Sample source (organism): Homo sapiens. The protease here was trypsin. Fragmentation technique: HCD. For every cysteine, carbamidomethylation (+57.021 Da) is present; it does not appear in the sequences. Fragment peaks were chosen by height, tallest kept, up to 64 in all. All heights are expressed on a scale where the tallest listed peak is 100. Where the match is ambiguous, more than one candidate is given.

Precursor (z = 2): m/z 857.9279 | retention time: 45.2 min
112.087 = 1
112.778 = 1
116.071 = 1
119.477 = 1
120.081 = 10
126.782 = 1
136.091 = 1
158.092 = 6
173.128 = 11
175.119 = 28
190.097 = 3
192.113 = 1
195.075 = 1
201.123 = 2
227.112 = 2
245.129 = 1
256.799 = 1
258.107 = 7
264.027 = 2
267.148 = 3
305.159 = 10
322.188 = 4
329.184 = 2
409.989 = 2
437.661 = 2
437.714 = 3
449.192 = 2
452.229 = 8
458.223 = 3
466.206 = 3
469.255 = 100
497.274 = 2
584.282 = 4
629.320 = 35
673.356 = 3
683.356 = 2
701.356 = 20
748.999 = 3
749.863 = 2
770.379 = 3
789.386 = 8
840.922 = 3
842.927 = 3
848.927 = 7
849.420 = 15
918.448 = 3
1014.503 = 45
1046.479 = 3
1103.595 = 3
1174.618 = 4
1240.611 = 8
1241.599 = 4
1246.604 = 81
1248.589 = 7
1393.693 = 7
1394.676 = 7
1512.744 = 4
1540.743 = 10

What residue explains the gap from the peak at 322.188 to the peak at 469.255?
The gap comes to 147.067. The residue that fits is phenylalanine (F), residue mass 147.068.

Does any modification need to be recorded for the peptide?
No, none.

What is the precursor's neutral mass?
From (m/z − 1.00728) × 2 we get 1713.841 Da.

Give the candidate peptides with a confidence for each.
1) SLQESRPFSVDFFR, probability 99%

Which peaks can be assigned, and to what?
469.255 y3, 1246.604 b11, 1014.503 y8, 629.320 y10^2+, 175.119 y1, 701.356 b6, 849.420 p-17^2+, 173.128 a2, 120.081 imm F, 1540.743 b13, 305.159 y2-17, 1240.611 y10-17, 452.229 y3-17, 848.927 p-18^2+, 258.107 int. QE, 158.092 y1-17, 584.282 y4, 1512.744 a13, 322.188 y2, 458.223 b4, 770.379 y6, 683.356 y5, 329.184 b3, 201.123 b2, 245.129 int. PF, 112.087 imm R-17

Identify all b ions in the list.
b2, b3, b4, b6, b11 and b13.

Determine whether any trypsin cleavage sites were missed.
It has none.

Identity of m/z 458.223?
Ion: b4. m/z: 458.223. Corresponds to the first 4 residues (SLQE), charge 1+.